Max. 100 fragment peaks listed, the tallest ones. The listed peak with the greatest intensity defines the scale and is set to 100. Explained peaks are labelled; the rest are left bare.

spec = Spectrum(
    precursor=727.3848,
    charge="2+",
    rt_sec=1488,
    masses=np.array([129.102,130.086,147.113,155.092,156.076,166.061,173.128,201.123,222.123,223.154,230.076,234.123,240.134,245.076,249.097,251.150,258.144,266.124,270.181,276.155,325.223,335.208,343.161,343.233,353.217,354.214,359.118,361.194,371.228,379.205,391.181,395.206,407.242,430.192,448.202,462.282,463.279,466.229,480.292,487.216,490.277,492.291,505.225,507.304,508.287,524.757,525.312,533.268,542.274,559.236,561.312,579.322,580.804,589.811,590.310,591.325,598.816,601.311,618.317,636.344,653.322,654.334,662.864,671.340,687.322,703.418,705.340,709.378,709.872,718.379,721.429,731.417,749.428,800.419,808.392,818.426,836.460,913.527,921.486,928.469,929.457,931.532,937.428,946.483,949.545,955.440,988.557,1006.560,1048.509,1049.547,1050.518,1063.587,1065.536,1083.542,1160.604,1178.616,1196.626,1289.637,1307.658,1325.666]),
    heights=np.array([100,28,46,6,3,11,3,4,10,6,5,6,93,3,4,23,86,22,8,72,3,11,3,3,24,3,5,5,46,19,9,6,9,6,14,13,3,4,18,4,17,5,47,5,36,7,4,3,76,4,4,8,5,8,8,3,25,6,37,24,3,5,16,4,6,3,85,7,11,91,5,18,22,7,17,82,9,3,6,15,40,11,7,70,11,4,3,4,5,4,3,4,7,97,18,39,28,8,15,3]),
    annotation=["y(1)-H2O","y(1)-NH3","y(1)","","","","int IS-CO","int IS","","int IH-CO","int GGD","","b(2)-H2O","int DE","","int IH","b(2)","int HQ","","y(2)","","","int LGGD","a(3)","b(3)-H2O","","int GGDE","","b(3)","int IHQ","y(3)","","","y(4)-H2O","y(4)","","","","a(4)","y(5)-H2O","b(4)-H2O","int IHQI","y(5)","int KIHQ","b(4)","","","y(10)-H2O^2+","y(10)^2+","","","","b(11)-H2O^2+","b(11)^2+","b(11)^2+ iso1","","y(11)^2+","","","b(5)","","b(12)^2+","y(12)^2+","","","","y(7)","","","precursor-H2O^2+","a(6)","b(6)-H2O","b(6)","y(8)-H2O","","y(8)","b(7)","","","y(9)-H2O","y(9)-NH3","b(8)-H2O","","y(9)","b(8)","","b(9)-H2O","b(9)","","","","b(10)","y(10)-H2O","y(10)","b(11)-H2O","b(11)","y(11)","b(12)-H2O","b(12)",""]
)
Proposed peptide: EKIHQISLGGDEK (high)
Mods: none
Formula: C62H104N18O22
Calculated monoisotopic mass: 1452.7573 Da
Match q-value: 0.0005

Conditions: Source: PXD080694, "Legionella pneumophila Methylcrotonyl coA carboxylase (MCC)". Organisms in this study: Legionella pneumophila subsp. pneumophila and Legionella pneumophila subsp. pneumophila str. Philadelphia 1. Conditions of this sample: strain: Philadelphia 1 (ATCC 33152); extract: StrepXT affinity purification, SDS-PAGE gel band. Digestion was done with trypsin. Acquisition was done on Orbitrap Exploris 240.